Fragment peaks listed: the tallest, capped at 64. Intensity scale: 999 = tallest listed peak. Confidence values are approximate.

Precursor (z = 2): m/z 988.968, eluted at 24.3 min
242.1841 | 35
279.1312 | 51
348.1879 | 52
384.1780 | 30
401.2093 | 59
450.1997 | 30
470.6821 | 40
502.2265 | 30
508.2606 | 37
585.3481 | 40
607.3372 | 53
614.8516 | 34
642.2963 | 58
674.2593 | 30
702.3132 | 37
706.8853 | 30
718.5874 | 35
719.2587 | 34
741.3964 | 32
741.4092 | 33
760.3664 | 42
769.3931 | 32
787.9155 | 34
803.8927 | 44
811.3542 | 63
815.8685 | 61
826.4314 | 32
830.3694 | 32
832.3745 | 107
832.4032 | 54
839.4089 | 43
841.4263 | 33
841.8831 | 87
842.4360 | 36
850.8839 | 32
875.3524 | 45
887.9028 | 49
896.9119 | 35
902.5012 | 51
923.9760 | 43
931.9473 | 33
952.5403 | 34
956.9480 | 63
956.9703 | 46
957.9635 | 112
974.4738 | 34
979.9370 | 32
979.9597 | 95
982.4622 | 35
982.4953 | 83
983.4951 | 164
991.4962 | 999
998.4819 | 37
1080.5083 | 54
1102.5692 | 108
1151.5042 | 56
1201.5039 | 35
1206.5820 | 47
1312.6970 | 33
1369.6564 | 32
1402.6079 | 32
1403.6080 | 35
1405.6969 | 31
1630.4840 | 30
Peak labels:
* 401.2093 = y3 +PER
* 875.3524 = y7
* 1151.5042 = y9 +LY
* 1402.6079 = y12 +GHG
* 850.8839 = y15(2+) +ANL
* 348.1879 = b3 +YIA
* 769.3931 = b7
* 826.4314 = b8 +G
* 1102.5692 = b10 +LY
* 811.3542 = y7-CH4SO
* 841.8831 = y15-H2O(2+)
* 741.3964 = a7
* 979.9597 = precursor-H2O(2+)
* 1403.6080 = y12 isotope
Potential peptides:
  YIANLGHGLYPDM(+15.99)DPER (90%)
Calculated monoisotopic mass: 1975.9098 Da; Intensity explained: 19%; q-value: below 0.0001; Protein: Uroporphyrinogen decarboxylase (Urod, P70697); Measured neutral mass: 1975.921 Da

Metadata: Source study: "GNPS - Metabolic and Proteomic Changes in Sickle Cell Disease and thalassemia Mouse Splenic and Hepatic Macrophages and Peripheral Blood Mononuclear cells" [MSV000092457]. The sample material stems from Mus musculus. The study asks how macrophage metabolism and proteome are reprogrammed in two mouse models of beta-globin disorders: Berkeley sickle cell mice (Berk-ss) and beta-thalassemia mice (Hbbth3/+). Both are compared with background C57BL6/J mice. Spleen macrophages, liver macrophages and peripheral blood mononuclear cells were profiled by metabolomics and proteomics. Recorded for this sample: material: spleen macrophages; health: beta-thalassemia; genotype: Hbbth3/+ (heterozygous beta1/beta2 globin deletion). Digestion protease: trypsin. Instrument for these spectra: timsTOF Pro 2.